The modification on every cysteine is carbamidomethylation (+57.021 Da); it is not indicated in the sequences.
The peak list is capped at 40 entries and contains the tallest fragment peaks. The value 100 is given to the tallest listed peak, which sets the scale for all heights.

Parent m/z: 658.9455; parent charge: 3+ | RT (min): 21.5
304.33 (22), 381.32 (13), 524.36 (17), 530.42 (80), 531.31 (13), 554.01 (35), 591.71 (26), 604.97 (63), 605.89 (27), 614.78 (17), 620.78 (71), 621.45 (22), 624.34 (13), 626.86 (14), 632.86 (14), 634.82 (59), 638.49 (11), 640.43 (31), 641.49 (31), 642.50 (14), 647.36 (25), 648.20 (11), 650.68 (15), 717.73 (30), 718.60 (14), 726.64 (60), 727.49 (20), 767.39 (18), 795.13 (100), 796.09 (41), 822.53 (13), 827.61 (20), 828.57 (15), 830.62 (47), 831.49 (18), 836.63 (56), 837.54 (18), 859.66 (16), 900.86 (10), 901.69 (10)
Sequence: DSLAHQDTCENDREER
Confidence in the match: 0.90
PTMs: only the fixed ones | Explained intensity: 52% | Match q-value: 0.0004 | Source protein: Ankyrin-2 (Ank2, Q8C8R3) | Position in protein: 2770-2785 | Protein's organism: Mus musculus | Residues whose order the peaks leave open: S2-L3, Q6-D7, T8-E14
Annotated peaks:
304.33 y2
524.36 b5
530.42 y12+++
554.01 y13+++ or y8++
604.97 y9++
620.78 y15+++
726.64 y11++
767.39 b7
795.13 y12++
827.61 b14-H2O++
830.62 y13++
836.63 b14++
900.86 b15++

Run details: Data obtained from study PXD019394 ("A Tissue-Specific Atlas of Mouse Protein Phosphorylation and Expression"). The sample under study is from Mus musculus. Enzyme: trypsin. Instrument: LTQ Orbitrap, CID. Fragment m/z values are accurate only to about 0.5.